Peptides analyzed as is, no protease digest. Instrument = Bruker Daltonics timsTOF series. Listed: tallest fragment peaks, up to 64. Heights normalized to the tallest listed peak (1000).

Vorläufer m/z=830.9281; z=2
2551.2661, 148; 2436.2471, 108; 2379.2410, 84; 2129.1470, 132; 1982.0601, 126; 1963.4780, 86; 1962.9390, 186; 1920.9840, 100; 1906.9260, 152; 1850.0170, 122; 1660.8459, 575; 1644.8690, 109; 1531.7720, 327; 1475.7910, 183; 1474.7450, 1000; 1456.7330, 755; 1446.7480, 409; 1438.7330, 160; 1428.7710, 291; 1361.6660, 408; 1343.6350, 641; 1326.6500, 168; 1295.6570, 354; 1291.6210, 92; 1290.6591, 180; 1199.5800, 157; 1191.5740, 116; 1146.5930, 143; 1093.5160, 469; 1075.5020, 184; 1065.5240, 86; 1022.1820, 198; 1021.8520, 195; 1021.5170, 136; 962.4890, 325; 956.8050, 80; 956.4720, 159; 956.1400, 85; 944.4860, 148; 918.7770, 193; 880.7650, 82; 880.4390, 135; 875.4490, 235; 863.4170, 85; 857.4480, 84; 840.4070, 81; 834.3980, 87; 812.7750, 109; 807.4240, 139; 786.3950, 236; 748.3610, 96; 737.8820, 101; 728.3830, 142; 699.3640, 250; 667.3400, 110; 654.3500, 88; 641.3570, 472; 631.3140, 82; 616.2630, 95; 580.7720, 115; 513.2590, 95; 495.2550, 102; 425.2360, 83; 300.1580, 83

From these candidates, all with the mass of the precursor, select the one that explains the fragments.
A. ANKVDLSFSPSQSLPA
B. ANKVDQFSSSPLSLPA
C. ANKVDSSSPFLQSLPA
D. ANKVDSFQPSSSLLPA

A (ANKVDLSFSPSQSLPA).

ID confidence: 99%
Peak identities: 699.3640 y7, 786.3950 y8 +S, 1475.7910 y14, 641.3570 b6, 728.3830 b7 +S, 875.4490 b8 +F, 962.4890 b9 +S, 1146.5930 b11 +PS, 1361.6660 b13 +QS, 1474.7450 b14 +L, 737.8820 b14^2, 857.4480 b8-18, 944.4860 b9-18, 1343.6350 b13-18, 1456.7330 b14-18, 1446.7480 a14, 1660.8459 precursor, 513.2590 int. PSQSL